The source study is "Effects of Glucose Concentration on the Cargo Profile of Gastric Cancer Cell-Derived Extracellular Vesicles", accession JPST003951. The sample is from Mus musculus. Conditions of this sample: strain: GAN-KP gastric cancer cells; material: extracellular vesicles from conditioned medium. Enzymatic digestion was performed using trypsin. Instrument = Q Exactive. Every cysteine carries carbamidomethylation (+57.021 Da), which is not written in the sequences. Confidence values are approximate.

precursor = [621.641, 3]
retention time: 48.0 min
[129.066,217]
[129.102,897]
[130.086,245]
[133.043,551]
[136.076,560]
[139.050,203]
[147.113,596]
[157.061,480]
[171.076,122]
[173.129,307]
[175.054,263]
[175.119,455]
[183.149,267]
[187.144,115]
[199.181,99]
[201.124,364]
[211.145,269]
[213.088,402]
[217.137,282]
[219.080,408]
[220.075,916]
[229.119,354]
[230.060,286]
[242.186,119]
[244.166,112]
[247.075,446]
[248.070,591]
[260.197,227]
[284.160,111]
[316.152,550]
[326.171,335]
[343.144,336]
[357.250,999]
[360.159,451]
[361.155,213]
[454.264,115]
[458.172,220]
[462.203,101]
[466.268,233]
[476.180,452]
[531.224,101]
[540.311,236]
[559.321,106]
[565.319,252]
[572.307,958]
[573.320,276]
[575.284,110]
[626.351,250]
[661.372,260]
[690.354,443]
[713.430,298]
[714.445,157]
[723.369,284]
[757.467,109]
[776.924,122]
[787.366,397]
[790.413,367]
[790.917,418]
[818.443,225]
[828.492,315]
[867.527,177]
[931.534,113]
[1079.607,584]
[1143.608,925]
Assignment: CSLDMIPDLKAM(+15.99)DPLK (0.99)
PTMs: oxidation on M12
Calculated monoisotopic mass: 1861.8988 Da
Cleavages seen: 10 of 15
Source protein: Myoferlin (Myof, Q69ZN7)
Organism: Mus musculus
Neutral mass: 1861.901 Da
Labelled peaks:
  147.113 y1
  260.197 y2
  357.250 y3
  690.354 y6
  818.443 y7
  931.534 y8
  466.268 y8^2+
  1143.608 y10
  572.307 y10^2+
  248.070 b2
  361.155 b3
  476.180 b4
  129.102 y1-H2O
  130.086 y1-NH3
  242.186 y2-H2O
  454.264 y4-H2O
  626.351 y6-CH4SO
  867.527 y8-CH4SO
  1079.607 y10-CH4SO
  540.311 y10-CH4SO^2+
  230.060 b2-H2O
  343.144 b3-H2O
  458.172 b4-H2O
  133.043 a1
  220.075 a2
  316.152 internal SLD
  326.171 internal IPD
  360.159 internal LDM
  462.203 internal KAM(+15.99)D